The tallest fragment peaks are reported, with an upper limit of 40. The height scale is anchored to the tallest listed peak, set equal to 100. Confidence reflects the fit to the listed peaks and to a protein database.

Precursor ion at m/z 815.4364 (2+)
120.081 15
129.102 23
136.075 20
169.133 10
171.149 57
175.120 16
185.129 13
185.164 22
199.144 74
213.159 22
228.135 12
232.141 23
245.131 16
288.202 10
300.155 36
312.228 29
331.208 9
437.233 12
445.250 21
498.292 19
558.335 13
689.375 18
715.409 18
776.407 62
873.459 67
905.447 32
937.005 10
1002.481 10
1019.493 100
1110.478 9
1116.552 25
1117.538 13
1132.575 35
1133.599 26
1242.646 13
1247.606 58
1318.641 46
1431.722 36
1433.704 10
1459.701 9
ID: VVLADINESMLNVGR
Certainty: 99%
Molecular formula: C69H120N20O23S
Precursor error: +1.6 ppm
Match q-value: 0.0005
Precursor neutral mass: 1628.858 Da
Residues whose order the peaks leave open: none
Ion assignments:
171.149	a2+
175.120	y1+
185.129	int(LA)
185.164	int(VL-CO)
199.144	b2+
213.159	int(VL)
228.135	int(IN)
232.141	y2+
245.131	int(ML)
300.155	int(LAD)
312.228	b3+
331.208	y3+
445.250	y4+
498.292	b5+
558.335	y5+
689.375	y6+
776.407	y7+
905.447	y8+
1019.493	y9+
1132.575	y10+
1247.606	y11+
1318.641	y12+
1431.722	y13+

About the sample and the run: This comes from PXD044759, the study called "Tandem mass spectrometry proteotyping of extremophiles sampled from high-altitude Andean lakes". Recorded for this sample: organism: unclassified Chromatiaceae bacterium; strain: isolate SS13; material: cells. Protein digestion was performed with trypsin. Instrument for these spectra: Q Exactive HF.